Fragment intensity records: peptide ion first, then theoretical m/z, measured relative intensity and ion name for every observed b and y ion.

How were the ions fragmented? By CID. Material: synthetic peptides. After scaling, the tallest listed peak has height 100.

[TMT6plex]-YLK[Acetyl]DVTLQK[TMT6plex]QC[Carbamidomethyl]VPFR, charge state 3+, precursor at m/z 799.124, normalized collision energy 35
322.187 ... 1% y2
338.715 ... 1% b3^2
393.234 ... 40% b1
396.229 ... 2% b4^2
403.703 ... 5% y6^2
419.240 ... 43% y3
496.287 ... 8% b6^2
506.318 ... 36% b2
518.309 ... 12% y4
552.829 ... 1% b7^2
582.331 ... 14% y7^2
616.858 ... 1% b8^2
646.361 ... 11% y8^2
676.423 ... 39% b3
678.339 ... 22% y5
702.903 ... 16% y9^2
753.427 ... 21% y10^2
791.450 ... 39% b4
802.961 ... 100% y11^2
806.398 ... 20% y6
859.516 ... 28% b10^2
860.474 ... 43% y12^2
890.518 ... 22% b5
939.532 ... 56% b11^2
945.527 ... 31% y13^2
989.066 ... 40% b12^2
991.566 ... 22% b6
1002.069 ... 37% y14^2
1037.592 ... 4% b13^2
1104.650 ... 11% b7
1111.126 ... 65% b14^2
1163.656 ... 17% y7
1232.709 ... 11% b8
1291.714 ... 13% y8
1404.798 ... 7% y9
1505.846 ... 7% y10
1604.914 ... 2% y11
1719.941 ... 3% y12

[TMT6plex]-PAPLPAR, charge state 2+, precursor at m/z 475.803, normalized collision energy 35
175.119 ... 39% y1
246.156 ... 2% y2
277.176 ... 3% y5^2
312.695 ... 3% y6^2
327.223 ... 9% b1
343.209 ... 15% y3
398.260 ... 55% b2
456.293 ... 14% y4
495.313 ... 5% b3
553.346 ... 54% y5
608.397 ... 100% b4
624.383 ... 17% y6
705.450 ... 4% b5
776.487 ... 61% b6

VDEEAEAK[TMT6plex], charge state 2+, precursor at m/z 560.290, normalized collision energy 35
215.103 ... 5% b2
344.145 ... 5% b3
376.276 ... 85% y1
388.721 ... 1% y5^2
447.313 ... 100% y2
453.243 ... 13% y6^2
473.188 ... 23% b4
510.756 ... 3% y7^2
544.225 ... 34% b5
576.355 ... 60% y3
647.393 ... 37% y4
673.268 ... 56% b6
744.305 ... 44% b7
776.435 ... 10% y5
905.478 ... 2% y6